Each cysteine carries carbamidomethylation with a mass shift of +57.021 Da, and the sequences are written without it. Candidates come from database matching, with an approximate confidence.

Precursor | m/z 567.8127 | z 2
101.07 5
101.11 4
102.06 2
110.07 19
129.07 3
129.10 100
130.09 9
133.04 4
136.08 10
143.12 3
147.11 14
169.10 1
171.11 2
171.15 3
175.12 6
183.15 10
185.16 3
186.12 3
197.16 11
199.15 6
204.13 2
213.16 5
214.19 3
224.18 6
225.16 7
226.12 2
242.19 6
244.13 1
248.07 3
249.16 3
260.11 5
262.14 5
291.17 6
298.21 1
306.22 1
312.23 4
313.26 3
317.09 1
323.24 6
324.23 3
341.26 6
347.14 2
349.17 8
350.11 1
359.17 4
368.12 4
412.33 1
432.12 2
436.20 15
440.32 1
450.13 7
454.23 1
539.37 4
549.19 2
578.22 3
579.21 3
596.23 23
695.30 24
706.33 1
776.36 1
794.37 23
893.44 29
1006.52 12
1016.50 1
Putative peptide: KLVVVCSSDK (0.99)
Modifications: only the fixed ones
Molecular formula: C48H87N13O16S
Bonds covered: 9 of 9
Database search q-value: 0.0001
Residues the ladder does not order: none
Interpreted peaks:
- 101.11: a1
- 129.10: y1-18
- 130.09: y1-17
- 133.04: immonium C(cam)
- 147.11: y1
- 171.15: int. VV-28
- 185.16: int. LV-28
- 199.15: int. VV
- 213.16: int. LV
- 214.19: a2
- 224.18: b2-18
- 225.16: b2-17
- 242.19: b2
- 244.13: y2-18
- 248.07: int. CS
- 260.11: int. VC
- 262.14: y2
- 298.21: int. VVV
- 312.23: int. LVV
- 313.26: a3
- 323.24: b3-18
- 324.23: b3-17
- 341.26: b3
- 347.14: int. VCS
- 349.17: y3
- 359.17: int. VVC
- 412.33: a4
- 436.20: y4
- 440.32: b4
- 450.13: int. CSSD
- 578.22: y5-18
- 579.21: y5-17
- 596.23: y5
- 695.30: y6
- 776.36: y7-18
- 794.37: y7
- 893.44: y8
- 1006.52: y9

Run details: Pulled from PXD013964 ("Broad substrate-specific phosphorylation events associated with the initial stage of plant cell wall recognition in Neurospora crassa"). The sample was prepared from Neurospora crassa. Experimental condition: strain: FGSC 2489; genotype: wild type; medium: Vogel's salts, pre-grown on 2% sucrose; treatment: glucomannodextrins; dose: 2 mM; time: 2 minute. The proteins were cleaved with trypsin. MS instrument: Q Exactive.